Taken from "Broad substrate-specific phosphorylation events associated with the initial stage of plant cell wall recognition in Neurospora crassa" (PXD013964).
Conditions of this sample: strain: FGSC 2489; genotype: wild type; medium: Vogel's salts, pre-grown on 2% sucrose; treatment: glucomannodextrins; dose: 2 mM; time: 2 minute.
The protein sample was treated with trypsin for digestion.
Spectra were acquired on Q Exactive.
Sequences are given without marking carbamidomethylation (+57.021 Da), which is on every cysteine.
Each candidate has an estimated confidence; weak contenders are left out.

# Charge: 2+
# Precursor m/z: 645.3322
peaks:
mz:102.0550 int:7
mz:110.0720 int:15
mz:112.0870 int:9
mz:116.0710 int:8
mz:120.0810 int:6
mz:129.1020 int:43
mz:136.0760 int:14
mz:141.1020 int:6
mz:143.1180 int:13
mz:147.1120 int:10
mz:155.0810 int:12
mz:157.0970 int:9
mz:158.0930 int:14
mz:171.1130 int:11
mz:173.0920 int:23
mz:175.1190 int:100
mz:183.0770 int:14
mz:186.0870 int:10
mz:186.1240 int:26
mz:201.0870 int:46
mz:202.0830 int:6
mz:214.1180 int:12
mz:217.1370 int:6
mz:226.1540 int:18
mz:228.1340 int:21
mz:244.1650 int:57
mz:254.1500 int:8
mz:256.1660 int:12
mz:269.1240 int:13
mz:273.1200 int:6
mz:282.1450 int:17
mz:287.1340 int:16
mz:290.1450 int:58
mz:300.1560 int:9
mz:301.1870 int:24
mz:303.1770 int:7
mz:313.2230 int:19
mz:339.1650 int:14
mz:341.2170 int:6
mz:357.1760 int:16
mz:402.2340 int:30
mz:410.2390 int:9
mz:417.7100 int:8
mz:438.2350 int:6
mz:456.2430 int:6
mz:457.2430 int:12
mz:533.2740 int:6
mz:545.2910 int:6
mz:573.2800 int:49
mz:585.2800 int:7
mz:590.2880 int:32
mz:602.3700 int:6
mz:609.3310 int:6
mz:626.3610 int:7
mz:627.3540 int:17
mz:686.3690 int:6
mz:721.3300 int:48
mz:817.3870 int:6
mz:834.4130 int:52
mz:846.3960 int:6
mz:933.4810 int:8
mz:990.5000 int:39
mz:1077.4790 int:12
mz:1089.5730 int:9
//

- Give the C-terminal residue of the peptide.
  The residue is arginine (R).

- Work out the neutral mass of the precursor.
  Neutral mass = 2 × (m/z − 1.00728) = 1288.650 Da.

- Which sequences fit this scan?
  EAVGVIMGKDDR
Probability: 99%
Alternative assignments: -

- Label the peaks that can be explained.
  175.12 y1+
290.15 y2+
590.29 y5+
721.33 y6+
834.41 y7+
417.71 y7++
933.48 y8+
990.50 y9+
1089.57 y10+
545.29 y10++
201.09 b2+
300.16 b3+
357.18 b4+
456.24 b5+
158.09 y1-NH3+
273.12 y2-NH3+
817.39 y7-NH3+
183.08 b2-H2O+
282.15 b3-H2O+
339.17 b4-H2O+
438.24 b5-H2O+
102.06 a1+
173.09 a2+
129.10 VG-CO internal
143.12 AV-CO internal
157.10 VG internal
171.11 AV internal
186.12 GK internal
228.13 AVG internal
256.17 VGV internal
112.09 immonium R-NH3

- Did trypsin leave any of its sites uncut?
  1, namely after K9.

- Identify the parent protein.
  Phospho-2-dehydro-3-deoxyheptonate aldolase (aro-6, Q7S715), residues 48 to 59.

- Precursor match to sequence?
  Computed m/z 645.3295, giving +4.1 ppm error.